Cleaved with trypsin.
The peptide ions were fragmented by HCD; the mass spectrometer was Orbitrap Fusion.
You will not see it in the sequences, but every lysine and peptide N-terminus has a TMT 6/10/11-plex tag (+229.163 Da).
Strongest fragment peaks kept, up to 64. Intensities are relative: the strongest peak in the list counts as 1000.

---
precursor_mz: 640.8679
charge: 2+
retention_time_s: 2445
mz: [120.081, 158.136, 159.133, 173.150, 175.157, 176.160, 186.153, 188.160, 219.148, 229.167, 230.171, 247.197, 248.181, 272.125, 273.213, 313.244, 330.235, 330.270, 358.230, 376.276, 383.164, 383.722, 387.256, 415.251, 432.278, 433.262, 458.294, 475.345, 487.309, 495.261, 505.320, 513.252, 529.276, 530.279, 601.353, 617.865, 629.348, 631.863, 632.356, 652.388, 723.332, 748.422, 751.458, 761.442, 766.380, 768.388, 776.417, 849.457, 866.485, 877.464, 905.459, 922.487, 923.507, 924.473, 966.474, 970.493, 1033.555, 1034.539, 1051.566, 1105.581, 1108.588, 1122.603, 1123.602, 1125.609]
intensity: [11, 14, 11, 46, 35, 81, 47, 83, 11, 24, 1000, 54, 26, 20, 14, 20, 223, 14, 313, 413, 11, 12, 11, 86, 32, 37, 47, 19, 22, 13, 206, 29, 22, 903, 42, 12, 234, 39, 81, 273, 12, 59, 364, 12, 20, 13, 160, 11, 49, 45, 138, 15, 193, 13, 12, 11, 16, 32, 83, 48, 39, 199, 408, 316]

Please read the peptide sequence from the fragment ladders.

The precursor ion (m/z 640.8679, charge 2+) has a neutral mass of 1279.721 Da.

Reading from the C-terminal end, the y series starts at water plus a proton (19.018):
y1 376.276: +357.258 = K(+229.16)
y2 505.320: +129.044 = E
y3 652.388: +147.068 = F
y4 751.458: +99.070 = V
y5 866.485: +115.027 = D
y6 923.507: +57.022 = G
From the last y ion up to MH+: 357.22 = Q with the terminal +229.16

b series, N-terminal end first, starting from the mass of a proton (1.007):
b1 358.230: +357.223 = Q with the terminal +229.16
b2 415.251: +57.021 = G
b3 530.279: +115.028 = D
b4 629.348: +99.069 = V
b5 776.417: +147.069 = F
b6 905.459: +129.042 = E
Remainder from the last b ion to MH+ minus water: 357.26 = K(+229.16)

Peptide matched to the spectrum: QGDVFEK, computed mass 1279.718 Da.

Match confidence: 99%
Fragment ions: tag ion = 230.17; b3 = 530.28; y1 = 376.28; y4 = 751.46; b1 = 358.23; y3 = 652.39; b4 = 629.35; a1 = 330.24; y2 = 505.32; y6 = 923.51; b5 = 776.42; b6 = 905.46; b2 = 415.25; parent-NH3^2 = 632.36; a5 = 748.42; y5 = 866.49; a6 = 877.46; a4 = 601.35; parent-H2O^2 = 631.86; b3-NH3 = 513.25; y2-H2O = 487.31; int(GDV) = 272.13; a2 = 387.26; immonium F = 120.08; y5-NH3 = 849.46